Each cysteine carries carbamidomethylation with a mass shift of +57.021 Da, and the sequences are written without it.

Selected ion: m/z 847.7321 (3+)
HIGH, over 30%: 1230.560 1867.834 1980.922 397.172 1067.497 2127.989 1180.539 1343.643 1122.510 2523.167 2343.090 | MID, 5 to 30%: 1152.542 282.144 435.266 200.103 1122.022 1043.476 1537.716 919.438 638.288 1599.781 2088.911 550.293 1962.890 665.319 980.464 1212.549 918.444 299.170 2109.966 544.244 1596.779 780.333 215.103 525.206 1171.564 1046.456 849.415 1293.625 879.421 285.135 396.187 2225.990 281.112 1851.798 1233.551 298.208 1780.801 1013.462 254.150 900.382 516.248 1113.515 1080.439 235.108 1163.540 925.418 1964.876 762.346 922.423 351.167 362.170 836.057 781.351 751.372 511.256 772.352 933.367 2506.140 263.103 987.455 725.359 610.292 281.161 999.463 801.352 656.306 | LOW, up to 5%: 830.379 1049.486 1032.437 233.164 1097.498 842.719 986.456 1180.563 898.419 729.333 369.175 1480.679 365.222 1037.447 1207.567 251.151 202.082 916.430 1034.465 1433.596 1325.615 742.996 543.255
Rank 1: QAVDFLSNEGHIYSTVDDDHFK[Label:2H(4)]
Conf.: confident, 99%
Modifications: a SILAC label on K22
Theoretical neutral mass: 2540.1758 Da
Mass error: -0.5 ppm
Bonds covered: 18 of 21
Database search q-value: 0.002
Protein: Replication protein A 32 kDa subunit (RPA2, P15927)
Position in protein: 244-265
Precursor neutral mass: 2540.174 Da
Order taken from the database: Q1-A2, N8-E9, F21-K22
Peak labels: {"b2": 200.103, "int SN": 202.082, "int VD": 215.103, "int DF-CO": 235.108, "int HI": 251.151, "int DF": 263.103, "b3-H2O": 281.161, "b3-NH3": 282.144, "int HF": 285.135, "y2": 298.208, "b3": 299.170, "int VDF": 362.170, "b4-H2O": 396.187, "b4-NH3": 397.172, "y3": 435.266, "b5-H2O": 543.255, "b5-NH3": 544.244, "y4": 550.293, "y5": 665.319, "b13-NH3^2": 729.333, "y6-H2O": 762.346, "b14-H2O^2": 772.352, "y6": 780.333, "y7": 879.421, "y16-H2O^2": 925.418, "y8": 980.464, "b9-H2O": 986.456, "b9-NH3": 987.455, "b10-H2O": 1043.476, "y9-H2O": 1049.486, "y9": 1067.497, "y19-NH3^2": 1113.515, "y19^2": 1122.022, "b20^2": 1122.510, "y20^2": 1171.564, "b11-H2O": 1180.539, "y10-H2O": 1212.549, "y10": 1230.560, "b12-H2O": 1293.625, "y11-H2O": 1325.615, "y11": 1343.643, "y12": 1480.679, "y13": 1537.716, "y15": 1780.801, "y16": 1867.834, "y17-H2O": 1962.890, "y17": 1980.922, "b19-H2O": 2088.911, "y18-H2O": 2109.966, "y18": 2127.989, "b20-H2O": 2225.990}

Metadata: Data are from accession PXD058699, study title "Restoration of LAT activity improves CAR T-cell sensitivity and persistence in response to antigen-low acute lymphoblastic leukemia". Organism: Homo sapiens. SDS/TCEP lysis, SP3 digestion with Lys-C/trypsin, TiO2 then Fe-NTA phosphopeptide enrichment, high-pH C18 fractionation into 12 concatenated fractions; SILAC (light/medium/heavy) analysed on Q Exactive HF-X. The peptides result from digestion with trypsin. Note that the instrument was Q Exactive HF-X. Multiply charged fragments may be listed at their singly charged m/z, since the data were charge-deconvoluted.